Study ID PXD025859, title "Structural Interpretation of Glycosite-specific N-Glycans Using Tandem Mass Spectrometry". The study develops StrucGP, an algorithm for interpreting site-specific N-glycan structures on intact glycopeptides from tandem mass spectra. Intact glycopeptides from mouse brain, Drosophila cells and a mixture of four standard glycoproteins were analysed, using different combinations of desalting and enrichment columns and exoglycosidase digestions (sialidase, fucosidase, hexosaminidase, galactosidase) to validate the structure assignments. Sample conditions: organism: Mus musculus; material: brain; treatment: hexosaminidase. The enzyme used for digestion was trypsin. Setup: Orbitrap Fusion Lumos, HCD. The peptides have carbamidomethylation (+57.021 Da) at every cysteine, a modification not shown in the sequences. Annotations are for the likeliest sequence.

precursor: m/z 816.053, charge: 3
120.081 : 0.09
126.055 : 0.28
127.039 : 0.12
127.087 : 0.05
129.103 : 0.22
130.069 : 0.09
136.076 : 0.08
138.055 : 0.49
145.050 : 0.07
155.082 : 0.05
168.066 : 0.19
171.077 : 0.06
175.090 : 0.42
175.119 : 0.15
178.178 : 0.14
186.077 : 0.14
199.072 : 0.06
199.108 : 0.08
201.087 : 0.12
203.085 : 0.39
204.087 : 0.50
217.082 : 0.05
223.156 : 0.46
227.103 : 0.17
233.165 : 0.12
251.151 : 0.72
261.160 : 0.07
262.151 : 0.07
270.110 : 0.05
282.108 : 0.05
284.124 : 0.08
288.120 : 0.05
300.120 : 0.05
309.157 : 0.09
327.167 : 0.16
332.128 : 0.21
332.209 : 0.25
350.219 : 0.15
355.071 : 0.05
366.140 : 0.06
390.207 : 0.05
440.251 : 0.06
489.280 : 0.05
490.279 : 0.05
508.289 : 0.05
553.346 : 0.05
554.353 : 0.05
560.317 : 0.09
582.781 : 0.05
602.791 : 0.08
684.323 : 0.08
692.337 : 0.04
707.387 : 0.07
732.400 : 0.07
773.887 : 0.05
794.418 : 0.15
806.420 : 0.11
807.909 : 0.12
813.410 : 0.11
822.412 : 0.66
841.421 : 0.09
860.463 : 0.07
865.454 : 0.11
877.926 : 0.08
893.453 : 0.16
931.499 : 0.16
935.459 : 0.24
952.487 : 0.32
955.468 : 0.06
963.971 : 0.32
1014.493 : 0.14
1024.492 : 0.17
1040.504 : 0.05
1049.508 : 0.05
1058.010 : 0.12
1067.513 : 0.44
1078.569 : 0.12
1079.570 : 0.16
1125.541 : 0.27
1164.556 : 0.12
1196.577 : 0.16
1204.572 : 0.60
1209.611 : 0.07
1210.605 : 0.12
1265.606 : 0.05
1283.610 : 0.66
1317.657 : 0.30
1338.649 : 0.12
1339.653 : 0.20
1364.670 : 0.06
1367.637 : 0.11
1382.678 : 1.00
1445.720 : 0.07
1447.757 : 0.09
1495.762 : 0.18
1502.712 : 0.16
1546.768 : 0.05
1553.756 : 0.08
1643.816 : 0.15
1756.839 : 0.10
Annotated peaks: 175.119 [y_1 +R], 262.151 [y_2 +S], 489.280 [y_4 +QV], 560.317 [y_5 +A], 707.387 [y_6 +F], 794.418 [y_7 +S], 865.454 [y_8 +A], 952.487 [y_9 +S], 1067.513 [y_10 +D], 1204.572 [y_11 +H], 602.791 [y_11++], 1317.657 [y_12 +L], 1445.720 [y_13 +Q], 1546.768 [y_14 +T], 773.887 [y_14++], 1643.816 [y_15 +P], 822.412 [y_15++], 935.459 [y_17++ +PE], 963.971 [y_18++ +G], 1014.493 [y_19++ +T], 1058.010 [y_20++ +S], 203.085 [b_2 +MA], 332.128 [b_3 +E], 1049.508 [y_10-H2O], 813.410 [y_15-H2O++], 877.926 [y_16-H2O++], 175.090 [a_2], 270.110 [int AES-H2O], 284.124 [int GPE], 288.120 [int AES], 309.157 [int PTQ-H2O], 327.167 [int PTQ], 440.251 [int PTQL], 692.337 [int PTQLHD], 120.081 [Imm-F]
Candidates, best first:
#1 MAESTGPEPTQLHDSASFAQVSR	99%
PTMs: none
Share of listed intensity explained: 38%
Bonds covered: 19 of 22
Observed mass: 2445.137 Da
Apparently also in the isolation window: KYEMFAQTLQQSR/2 at m/z 815.41, with 390.207 [y_3], 732.400 [y_6], 860.463 [y_7], 931.499 [y_8], 1078.569 [y_9], 1209.611 [y_10], 1338.649 [y_11]